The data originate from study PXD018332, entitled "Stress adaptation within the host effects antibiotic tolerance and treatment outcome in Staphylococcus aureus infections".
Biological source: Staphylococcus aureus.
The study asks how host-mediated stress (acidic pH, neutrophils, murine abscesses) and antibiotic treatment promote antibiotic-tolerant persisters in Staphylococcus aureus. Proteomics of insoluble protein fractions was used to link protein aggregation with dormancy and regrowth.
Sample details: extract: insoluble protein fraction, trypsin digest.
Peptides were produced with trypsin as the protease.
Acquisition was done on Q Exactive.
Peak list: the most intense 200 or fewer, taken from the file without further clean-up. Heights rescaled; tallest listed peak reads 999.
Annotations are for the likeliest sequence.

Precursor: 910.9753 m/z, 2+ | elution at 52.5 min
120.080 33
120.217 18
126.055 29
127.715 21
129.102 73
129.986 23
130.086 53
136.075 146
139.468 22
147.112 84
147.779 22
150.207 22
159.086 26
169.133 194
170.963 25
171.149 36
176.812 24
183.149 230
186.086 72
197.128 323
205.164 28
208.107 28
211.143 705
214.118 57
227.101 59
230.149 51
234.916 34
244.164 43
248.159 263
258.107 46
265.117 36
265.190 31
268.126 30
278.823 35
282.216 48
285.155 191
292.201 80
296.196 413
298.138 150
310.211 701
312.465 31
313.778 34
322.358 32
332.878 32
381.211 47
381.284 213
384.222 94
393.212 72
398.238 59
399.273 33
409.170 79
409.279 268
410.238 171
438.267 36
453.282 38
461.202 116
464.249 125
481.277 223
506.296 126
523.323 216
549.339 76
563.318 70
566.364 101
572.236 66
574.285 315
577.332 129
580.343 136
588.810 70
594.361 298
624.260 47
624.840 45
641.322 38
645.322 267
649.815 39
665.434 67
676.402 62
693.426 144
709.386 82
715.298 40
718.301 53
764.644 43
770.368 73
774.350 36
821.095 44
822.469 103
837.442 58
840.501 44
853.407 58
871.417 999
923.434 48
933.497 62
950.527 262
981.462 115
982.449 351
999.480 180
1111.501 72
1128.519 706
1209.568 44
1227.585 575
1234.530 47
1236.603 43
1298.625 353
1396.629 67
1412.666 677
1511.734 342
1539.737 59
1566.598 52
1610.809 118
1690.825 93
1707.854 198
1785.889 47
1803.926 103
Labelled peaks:
- 147.112: y1 +K
- 248.159: y2 +T
- 574.285: y4 +YY
- 645.322: y5 +A
- 871.417: y7 +PE
- 999.480: y8 +Q
- 1128.519: y9 +E
- 1227.585: y10 +V
- 1298.625: y11 +A
- 649.815: y11++
- 1412.666: y12 +N
- 1511.734: y13 +V
- 1610.809: y14 +V
- 1707.854: y15 +P
- 211.143: b2 +LP
- 310.211: b3 +V
- 409.279: b4 +V
- 523.323: b5 +N
- 594.361: b6 +A
- 693.426: b7 +V
- 822.469: b8 +E
- 950.527: b9 +Q
- 129.102: y1-H2O
- 130.086: y1-NH3
- 230.149: y2-H2O
- 393.212: y3-H2O
- 853.407: y7-H2O
- 981.462: y8-H2O
- 982.449: y8-NH3
- 1111.501: y9-NH3
- 1209.568: y10-H2O
- 1690.825: y15-NH3
- 292.201: b3-H2O
- 506.296: b5-NH3
- 577.332: b6-NH3
- 676.402: b7-NH3
- 933.497: b9-NH3
- 183.149: a2
- 282.216: a3
- 381.284: a4
- 566.364: a6
- 665.434: a7
- 169.133: int(PV-CO)
- 186.086: int(NA)
- 197.128: int(PV)
- 214.118: int(VN)
- 227.101: int(PE)
- 258.107: int(EQ)
- 265.117: int(YT)
- 285.155: int(VNA)
- 296.196: int(PVV)
- 298.138: int(PEA)
- 384.222: int(VVNA)
- 410.238: int(PVVN)
- 461.202: int(PEAY)
- 481.277: int(PVVNA)
- 580.343: int(PVVNAV)
- 624.260: int(PEAYY)
- 136.075: immonium Y
Candidate: LPVVNAVEQPEAYYTK - 0.99
Modified residues: none
Chemical formula: C84H129N19O26
Calculated mass: 1819.9356 Da
Mass error: +0.2 ppm
Matched intensity: 84%
Bonds covered: 13 of 15
Protein's organism: Staphylococcus aureus
Observed mass: 1819.936 Da
Residues the ladder does not order: P10-E11